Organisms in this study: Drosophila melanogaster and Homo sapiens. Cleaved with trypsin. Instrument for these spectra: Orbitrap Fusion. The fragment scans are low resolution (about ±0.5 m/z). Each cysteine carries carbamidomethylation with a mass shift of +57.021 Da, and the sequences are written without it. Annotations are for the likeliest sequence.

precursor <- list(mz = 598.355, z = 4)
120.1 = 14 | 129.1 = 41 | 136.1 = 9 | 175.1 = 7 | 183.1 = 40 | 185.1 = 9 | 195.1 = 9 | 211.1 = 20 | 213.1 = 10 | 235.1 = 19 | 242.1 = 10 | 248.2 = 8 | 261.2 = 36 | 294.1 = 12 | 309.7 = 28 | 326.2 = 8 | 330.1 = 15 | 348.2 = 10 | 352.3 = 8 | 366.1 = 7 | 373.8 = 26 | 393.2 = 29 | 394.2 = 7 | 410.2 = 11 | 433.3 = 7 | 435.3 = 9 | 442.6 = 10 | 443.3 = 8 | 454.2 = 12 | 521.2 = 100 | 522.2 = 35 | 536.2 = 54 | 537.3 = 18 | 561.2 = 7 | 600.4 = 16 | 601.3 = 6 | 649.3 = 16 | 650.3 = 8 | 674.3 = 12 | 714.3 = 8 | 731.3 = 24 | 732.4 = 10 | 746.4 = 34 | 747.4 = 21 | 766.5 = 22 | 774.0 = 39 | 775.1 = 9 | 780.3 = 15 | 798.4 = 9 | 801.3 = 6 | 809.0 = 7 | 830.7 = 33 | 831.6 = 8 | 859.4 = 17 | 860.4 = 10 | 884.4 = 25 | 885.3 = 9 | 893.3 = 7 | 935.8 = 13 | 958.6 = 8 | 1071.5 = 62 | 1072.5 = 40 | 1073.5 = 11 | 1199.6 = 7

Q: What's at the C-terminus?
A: R (arginine).

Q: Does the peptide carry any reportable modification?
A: Modifications to report: none.

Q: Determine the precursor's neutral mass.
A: Take the m/z, subtract 1.00728, multiply what remains by 4, and you get 2389.391 Da.

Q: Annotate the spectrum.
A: 175.1 is y1; 435.3 is y3; 536.2 is y4; 649.3 is y5; 746.4 is y6; 373.8 is y6^2+; 859.4 is y7; 1071.5 is y9; 1199.6 is y10; 600.4 is y10^2+; 774.0 is y13^2+; 830.7 is y14^2+; 935.8 is y16^2+; 195.1 is b2; 294.1 is b3; 393.2 is b4; 521.2 is b5; 261.2 is b5^2+; 309.7 is b6^2+; 731.3 is b7; 366.1 is b7^2+; 766.5 is b14^2+; 714.3 is b7-NH3; 120.1 is immonium F; 394.2 is b4 M+1; 522.2 is b5 M+1; 537.3 is y4 M+1; 650.3 is y5 M+1; 732.4 is b7 M+1; 747.4 is y6 M+1; 860.4 is y7 M+1; 1072.5 is y9 M+1

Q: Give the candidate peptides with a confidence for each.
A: HGVVQPLLSFIKPDIPITFLR (99%)

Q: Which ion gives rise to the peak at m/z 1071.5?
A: m/z 1071.5 is y9: the last 9 residues (PDIPITFLR), charge 1+.

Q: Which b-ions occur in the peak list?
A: b2, b3, b4, b5, b6, b7 and b14.

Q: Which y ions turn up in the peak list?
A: y1, y3, y4, y5, y6, y7, y9, y10, y13, y14 and y16.

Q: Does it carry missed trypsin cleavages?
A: No, none.